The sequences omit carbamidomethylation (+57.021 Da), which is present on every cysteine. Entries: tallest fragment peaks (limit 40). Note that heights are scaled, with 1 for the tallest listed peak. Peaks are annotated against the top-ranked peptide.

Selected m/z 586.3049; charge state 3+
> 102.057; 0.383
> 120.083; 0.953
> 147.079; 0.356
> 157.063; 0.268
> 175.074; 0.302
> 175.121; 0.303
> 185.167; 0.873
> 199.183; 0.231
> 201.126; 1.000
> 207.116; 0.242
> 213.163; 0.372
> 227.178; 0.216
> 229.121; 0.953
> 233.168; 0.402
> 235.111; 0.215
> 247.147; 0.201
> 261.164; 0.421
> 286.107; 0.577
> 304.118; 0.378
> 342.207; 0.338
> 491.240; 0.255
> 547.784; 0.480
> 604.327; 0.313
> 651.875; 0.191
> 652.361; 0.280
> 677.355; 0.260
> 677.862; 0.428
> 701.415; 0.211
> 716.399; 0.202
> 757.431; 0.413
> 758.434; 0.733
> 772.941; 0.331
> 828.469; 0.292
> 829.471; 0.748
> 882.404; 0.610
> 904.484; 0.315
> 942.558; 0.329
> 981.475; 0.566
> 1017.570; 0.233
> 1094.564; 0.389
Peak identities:
  102.057 imm. E
  120.083 imm. F
  147.079 a_2
  157.063 b_2-H2O
  175.074 b_2
  175.121 y_1
  286.107 b_3-H2O
  304.118 b_3
  491.240 y_8++
  547.784 y_9++
  604.327 y_10++
  677.862 y_11++
  882.404 y_7
  981.475 y_8
  1094.564 y_9
Likeliest peptide: SSEVFLLVDDSKFDR, probability 0.99
PTMs: none
Calculated monoisotopic mass: 1755.8679 Da
Explained intensity: 40%
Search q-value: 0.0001
Protein's organism: Carnobacterium maltaromaticum
Observed mass: 1755.893 Da
Residues the ladder does not order: D9-D14

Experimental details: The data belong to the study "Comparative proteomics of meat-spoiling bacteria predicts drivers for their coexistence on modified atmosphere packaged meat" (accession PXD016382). Digestion was done with trypsin. MS instrument: Q Exactive HF-X | fragmentation: HCD.